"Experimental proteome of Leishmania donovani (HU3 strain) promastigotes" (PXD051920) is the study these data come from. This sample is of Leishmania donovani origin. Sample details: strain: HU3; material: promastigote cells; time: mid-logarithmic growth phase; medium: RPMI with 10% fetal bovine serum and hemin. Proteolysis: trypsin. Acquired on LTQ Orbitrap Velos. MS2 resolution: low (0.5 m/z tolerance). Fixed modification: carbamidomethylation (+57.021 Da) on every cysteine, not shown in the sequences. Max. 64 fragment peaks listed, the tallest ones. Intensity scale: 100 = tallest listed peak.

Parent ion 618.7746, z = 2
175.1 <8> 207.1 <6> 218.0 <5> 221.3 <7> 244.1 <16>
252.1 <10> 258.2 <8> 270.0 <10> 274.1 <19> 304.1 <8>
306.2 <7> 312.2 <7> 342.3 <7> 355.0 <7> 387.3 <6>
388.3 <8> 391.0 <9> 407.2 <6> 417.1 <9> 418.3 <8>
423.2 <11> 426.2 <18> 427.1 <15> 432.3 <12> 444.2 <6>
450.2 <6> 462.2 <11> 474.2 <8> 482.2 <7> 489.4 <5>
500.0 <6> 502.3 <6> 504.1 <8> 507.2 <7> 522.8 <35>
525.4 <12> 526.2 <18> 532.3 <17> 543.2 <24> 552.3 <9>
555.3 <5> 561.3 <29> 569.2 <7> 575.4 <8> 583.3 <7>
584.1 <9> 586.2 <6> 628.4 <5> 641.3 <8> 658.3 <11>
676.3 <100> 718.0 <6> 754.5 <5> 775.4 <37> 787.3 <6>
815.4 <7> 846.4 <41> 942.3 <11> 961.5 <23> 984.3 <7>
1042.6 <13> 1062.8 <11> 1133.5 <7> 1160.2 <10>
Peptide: SSTDAVDEEQR (high)
Formula: C47H77N15O24
Calculated monoisotopic mass: 1235.5266 Da
Explained intensity: 47%
Bond coverage: 6 of 10
Order taken from the database: S2-T3, D7-E8, E9-R11
Assignments: 432.3 is y3, 676.3 is y5, 775.4 is y6, 388.3 is y6(2+), 846.4 is y7, 961.5 is y8, 575.4 is y10(2+), 462.2 is b5, 522.8 is y9-H2O(2+), 258.2 is b3-H2O, 444.2 is b5-H2O, 787.3 is b8-H2O, 175.1 is b2 or y1, 543.2 is b6-H2O or y4-H2O, 561.3 is y4 or b6, 658.3 is b7-H2O or y5-H2O